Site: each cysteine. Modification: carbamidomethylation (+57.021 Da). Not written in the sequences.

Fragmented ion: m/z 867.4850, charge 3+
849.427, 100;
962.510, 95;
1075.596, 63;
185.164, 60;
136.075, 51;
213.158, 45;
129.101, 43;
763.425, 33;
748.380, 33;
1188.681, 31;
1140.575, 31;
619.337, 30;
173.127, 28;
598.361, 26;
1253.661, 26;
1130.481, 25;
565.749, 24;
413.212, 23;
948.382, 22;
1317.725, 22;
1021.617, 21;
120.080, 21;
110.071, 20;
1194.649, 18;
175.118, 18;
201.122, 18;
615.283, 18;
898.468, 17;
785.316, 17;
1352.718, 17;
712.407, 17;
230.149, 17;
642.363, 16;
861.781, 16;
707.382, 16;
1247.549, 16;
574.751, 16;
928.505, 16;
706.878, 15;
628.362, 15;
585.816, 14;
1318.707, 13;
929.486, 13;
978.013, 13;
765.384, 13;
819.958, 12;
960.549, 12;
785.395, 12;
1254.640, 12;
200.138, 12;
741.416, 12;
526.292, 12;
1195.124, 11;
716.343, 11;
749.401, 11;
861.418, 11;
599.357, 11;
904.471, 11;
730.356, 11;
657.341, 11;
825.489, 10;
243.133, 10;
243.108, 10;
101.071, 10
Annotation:
173.13  VT-CO internal
175.12  y1
185.16  a2
201.12  VT internal
213.16  b2
230.15  TK internal
243.13  LE internal
585.82  b10++
619.34  y5
642.36  b11++
706.88  b12++
707.38  y12-NH3++
748.38  y6
763.43  b13++
819.96  b14++
849.43  y7
928.51  b8
962.51  y8
1075.60  y9
1188.68  y10
1194.65  y20++
1317.73  y11
Possible sequences:
#1 IVTKEDLEKNIEIILTETETLR (99%)
Modifications: none | Chemical formula: C114H198N28O40 | Bond coverage: 11 of 21 | Taxon: Homo sapiens | Measured neutral mass: 2599.433 Da

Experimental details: The sample was obtained from Homo sapiens. Sample conditions: material: ejaculated spermatozoa. Digested with trypsin. Precursor fragmentation: HCD.